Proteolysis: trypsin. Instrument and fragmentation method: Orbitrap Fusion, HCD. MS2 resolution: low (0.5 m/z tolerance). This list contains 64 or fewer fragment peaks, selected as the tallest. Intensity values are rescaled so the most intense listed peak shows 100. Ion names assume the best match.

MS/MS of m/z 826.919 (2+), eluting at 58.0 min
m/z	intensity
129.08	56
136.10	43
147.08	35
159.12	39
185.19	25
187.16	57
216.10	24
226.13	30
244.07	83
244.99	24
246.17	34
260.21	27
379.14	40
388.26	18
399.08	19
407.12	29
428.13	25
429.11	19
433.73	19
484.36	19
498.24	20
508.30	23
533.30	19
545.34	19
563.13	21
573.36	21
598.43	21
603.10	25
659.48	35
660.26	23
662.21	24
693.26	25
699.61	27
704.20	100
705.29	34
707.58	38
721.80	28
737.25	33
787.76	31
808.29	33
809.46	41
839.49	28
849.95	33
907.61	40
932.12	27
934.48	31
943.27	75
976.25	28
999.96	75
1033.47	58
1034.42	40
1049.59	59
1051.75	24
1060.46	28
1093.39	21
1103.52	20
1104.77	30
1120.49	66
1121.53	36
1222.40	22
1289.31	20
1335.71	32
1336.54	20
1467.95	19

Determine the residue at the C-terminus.
K (lysine).

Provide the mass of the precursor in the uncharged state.
1651.823 Da; that is (m/z − 1.00728) times 2.

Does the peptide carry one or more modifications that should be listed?
No, there is none to report.

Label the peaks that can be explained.
* 129.08 = y1-18
* 147.08 = y1
* 159.12 = a2
* 187.16 = b2
* 260.21 = y2
* 407.12 = y3
* 508.30 = y10-18^2
* 533.30 = b5
* 603.10 = b6-17
* 704.20 = y6
* 705.29 = y6 isotope
* 976.25 = y9
* 1033.47 = y10
* 1034.42 = y10 isotope
* 1103.52 = y11-17
* 1120.49 = y11
* 1121.53 = y11 isotope
* 1335.71 = y13
* 1336.54 = y13 isotope

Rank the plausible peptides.
SVMNTSGNSAPSLFLK - near certain, 99%

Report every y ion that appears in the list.
y1, y2, y3, y6, y9, y10, y11 and y13.

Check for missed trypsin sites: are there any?
The peptide contains none.

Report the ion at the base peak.
The ion y6 gives the peak at m/z 704.20; it corresponds to the last 6 residues (PSLFLK), charge 1+.